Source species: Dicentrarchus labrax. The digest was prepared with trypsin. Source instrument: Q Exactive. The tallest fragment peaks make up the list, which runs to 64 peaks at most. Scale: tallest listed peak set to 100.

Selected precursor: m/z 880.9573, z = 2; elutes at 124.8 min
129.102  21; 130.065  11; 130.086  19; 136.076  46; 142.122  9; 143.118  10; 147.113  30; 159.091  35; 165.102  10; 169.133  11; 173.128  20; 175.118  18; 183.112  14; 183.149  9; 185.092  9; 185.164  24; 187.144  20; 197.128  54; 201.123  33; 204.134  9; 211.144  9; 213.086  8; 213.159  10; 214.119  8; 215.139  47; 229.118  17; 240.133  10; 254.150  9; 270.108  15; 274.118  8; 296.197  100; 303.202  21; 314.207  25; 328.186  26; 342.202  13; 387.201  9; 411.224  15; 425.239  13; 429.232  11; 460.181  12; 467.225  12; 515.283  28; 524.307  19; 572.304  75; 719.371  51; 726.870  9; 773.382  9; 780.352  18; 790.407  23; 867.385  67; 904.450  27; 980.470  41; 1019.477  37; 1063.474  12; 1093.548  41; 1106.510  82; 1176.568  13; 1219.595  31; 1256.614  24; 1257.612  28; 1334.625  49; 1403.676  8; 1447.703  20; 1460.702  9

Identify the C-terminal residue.
That is lysine (K).

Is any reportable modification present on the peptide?
No modifications to list.

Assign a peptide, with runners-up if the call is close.
LTVLDLSDNAFGPDGVK
ID confidence: 99%

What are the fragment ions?
296.20: b3-H2O, 1106.51: y11, 572.30: y6, 197.13: b2-H2O, 719.37: y7, 1334.63: y13, 215.14: b2, 1019.48: y10, 201.12: int(TV), 1219.60: y12, 147.11: y1, 515.28: y5, 904.45: y9, 328.19: int(VLD), 314.21: b3, 185.16: int(VL-CO), 790.41: y8, 129.10: y1-H2O, 303.20: y3, 187.14: a2, 1447.70: y14, 173.13: int(TV-CO), 524.31: b5-H2O, 130.09: y1-NH3, 229.12: int(LD), 270.11: int(GPD), 183.11: int(TV-H2O), 342.20: int(LDL), 429.23: int(TVLD), 213.16: int(VL), 773.38: y8-NH3, 185.09: int(PD-CO), 213.09: int(PD)

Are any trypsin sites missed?
There are none.